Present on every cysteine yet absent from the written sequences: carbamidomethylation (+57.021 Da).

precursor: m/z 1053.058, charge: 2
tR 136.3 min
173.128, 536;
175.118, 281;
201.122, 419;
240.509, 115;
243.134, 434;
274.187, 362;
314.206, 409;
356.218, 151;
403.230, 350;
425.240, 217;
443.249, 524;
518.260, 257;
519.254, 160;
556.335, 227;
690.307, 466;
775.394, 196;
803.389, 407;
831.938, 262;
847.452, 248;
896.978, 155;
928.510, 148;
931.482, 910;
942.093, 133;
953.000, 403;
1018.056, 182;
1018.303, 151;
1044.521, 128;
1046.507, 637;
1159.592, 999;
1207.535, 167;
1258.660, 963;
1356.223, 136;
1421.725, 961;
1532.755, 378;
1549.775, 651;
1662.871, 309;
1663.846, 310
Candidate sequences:
1) TVLELQYVLDKLGDDEVR, probability 99%
Modified residues: none; Chemical formula: C93H153N23O32; Share of listed intensity explained: 88%; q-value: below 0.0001; Observed mass: 2104.101 Da; Stretches of unproven order: T1-V2, G13-D14
Identified fragments: 175.118 = y1 | 274.187 = y2 | 403.230 = y3 | 518.260 = y4 | 690.307 = y6 | 803.389 = y7 | 931.482 = y8 | 1046.507 = y9 | 1159.592 = y10 | 1258.660 = y11 | 1421.725 = y12 | 1549.775 = y13 | 775.394 = y13++ | 1662.871 = y14 | 831.938 = y14++ | 953.000 = y16++ | 201.122 = b2 | 314.206 = b3 | 443.249 = b4 | 556.335 = b5 | 847.452 = b7 | 1532.755 = y13-NH3 | 425.240 = b4-H2O | 928.510 = b8-H2O | 173.128 = a2 | 243.134 = LE internal | 356.218 = LEL internal

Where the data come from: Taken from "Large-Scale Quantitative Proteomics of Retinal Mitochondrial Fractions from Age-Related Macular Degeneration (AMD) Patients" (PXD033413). The sample is from Homo sapiens. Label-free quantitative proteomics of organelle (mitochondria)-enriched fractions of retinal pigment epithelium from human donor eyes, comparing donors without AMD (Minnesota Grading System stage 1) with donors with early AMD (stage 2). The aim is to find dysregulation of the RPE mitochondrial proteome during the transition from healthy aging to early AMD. Sample details: material: retinal pigment epithelium, organelle-enriched fraction; clinical group: no AMD (Minnesota Grading System stage 1). Protease for the digest: trypsin. Measured on Orbitrap Fusion Lumos.